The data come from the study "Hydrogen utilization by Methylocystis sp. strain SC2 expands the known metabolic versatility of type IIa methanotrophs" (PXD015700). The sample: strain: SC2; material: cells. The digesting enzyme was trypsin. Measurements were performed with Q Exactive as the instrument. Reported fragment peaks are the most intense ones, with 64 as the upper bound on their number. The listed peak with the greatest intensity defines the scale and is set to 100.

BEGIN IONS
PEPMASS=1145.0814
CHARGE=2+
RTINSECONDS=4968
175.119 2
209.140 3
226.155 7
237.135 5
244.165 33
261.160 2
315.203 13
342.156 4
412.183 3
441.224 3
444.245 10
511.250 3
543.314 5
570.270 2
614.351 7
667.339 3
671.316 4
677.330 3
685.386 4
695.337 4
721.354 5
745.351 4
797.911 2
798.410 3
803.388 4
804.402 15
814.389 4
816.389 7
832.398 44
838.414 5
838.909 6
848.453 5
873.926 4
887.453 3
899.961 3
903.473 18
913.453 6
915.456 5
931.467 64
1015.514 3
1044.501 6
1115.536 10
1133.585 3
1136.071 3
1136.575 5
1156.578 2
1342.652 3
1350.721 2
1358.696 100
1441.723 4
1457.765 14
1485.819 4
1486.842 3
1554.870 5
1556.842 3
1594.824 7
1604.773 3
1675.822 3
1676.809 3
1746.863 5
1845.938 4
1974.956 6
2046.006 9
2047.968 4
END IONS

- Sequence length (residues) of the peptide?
  21 residues in total.

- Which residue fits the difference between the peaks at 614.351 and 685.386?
  The match is alanine (A): gap 71.035, residue mass 71.037.

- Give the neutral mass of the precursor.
  M = (m/z − 1.00728) × 2 = 2288.148 Da.

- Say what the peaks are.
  [(209.140, "HV-CO internal"), (226.155, "y2-H2O"), (237.135, "HV internal"), (244.165, "y2"), (261.160, "b2"), (315.203, "y3"), (342.156, "GFH internal"), (412.183, "PQGE internal"), (441.224, "GFHV internal"), (444.245, "y4"), (511.250, "PQGEV internal"), (543.314, "y5"), (614.351, "y6"), (677.330, "b6-H2O"), (685.386, "y7"), (695.337, "b6"), (721.354, "b13²⁺"), (797.911, "y15²⁺"), (798.410, "y15²⁺+i"), (804.402, "a7"), (814.389, "b7-H2O"), (832.398, "b7"), (838.414, "b15²⁺"), (838.909, "b15²⁺+i"), (848.453, "y8"), (873.926, "b16²⁺"), (899.961, "y17²⁺"), (903.473, "a8"), (913.453, "b8-H2O"), (931.467, "b8"), (1133.585, "y11"), (1136.071, "precursor-H2O²⁺"), (1136.575, "precursor-NH3²⁺"), (1156.578, "b10"), (1342.652, "b12"), (1358.696, "y13"), (1441.723, "b13"), (1457.765, "y14"), (1594.824, "y15"), (1604.773, "b14"), (1675.822, "b15"), (1746.863, "b16"), (1974.956, "b18"), (2046.006, "b19")]

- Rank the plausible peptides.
  LFTEGFHVPQGEVYAAVEAPK
Confidence: confident
Other candidates: none

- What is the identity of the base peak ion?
  m/z 1358.696 is labelled y13, which refers to the last 13 residues (PQGEVYAAVEAPK), charge 1+.

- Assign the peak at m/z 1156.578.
  m/z 1156.578 = b10; the first 10 residues (LFTEGFHVPQ), charge 1+.

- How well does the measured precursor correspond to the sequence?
  The calculated m/z comes out at 1145.0811, for an error of +0.2 ppm.